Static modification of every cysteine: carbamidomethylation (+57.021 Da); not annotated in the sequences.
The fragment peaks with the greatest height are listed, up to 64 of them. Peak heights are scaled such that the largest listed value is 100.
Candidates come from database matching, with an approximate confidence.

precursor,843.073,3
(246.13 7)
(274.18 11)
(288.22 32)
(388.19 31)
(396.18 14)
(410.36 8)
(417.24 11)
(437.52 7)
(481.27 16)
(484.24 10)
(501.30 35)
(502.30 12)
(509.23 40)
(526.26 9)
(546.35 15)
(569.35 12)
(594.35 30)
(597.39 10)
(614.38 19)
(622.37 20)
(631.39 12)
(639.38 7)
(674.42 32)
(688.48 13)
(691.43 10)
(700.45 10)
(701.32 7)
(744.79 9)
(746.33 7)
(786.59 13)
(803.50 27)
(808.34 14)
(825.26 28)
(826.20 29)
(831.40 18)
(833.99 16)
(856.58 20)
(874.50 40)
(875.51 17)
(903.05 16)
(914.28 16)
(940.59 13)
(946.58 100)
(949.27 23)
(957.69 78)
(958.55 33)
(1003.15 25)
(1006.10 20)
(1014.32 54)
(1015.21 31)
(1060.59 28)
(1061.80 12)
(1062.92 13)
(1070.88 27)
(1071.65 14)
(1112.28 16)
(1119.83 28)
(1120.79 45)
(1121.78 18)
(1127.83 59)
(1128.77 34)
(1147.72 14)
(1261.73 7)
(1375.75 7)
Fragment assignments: a2 at 246.13, b2 at 274.18, y2 at 288.22, b3 at 388.19, y3 at 417.24, b4-NH3 at 484.24, b4 at 501.30, b4 isotope at 502.30, y4 at 546.35, b5-NH3 at 597.39, b5 at 614.38, y11-H2O^2+ at 622.37, y11^2+ at 631.39, y5 at 674.42, y12^2+ at 688.48, y13^2+ at 744.79, y6 at 803.50, y7-H2O at 856.58, y7 at 874.50, y7 isotope at 875.51, y16^2+ at 914.28, y17^2+ at 957.69, y18^2+ at 1014.32, y9 at 1060.59, y19^2+ at 1070.88, b20^2+ at 1120.79, y20^2+ at 1127.83, y10 at 1147.72, y11 at 1261.73, y12 at 1375.75
Top candidate: CLNLISDSNINNSSVAEKEEIR + a sodium ion in place of a proton (+21.982 Da) (site open)
ID confidence: 0.90
Protein: SWI/SNF complex subunit SWI3 (SWI3, P32591)
Precursor neutral mass: 2526.197 Da

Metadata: The sample was taken from Saccharomyces cerevisiae. Sample conditions: material: Snf2-GFP affinity purification; extract: GFP nanobody pull-down, in-gel trypsin digest. For digestion, trypsin was used. Note that the instrument was Orbitrap Fusion. MS2 resolution: low (0.5 m/z tolerance).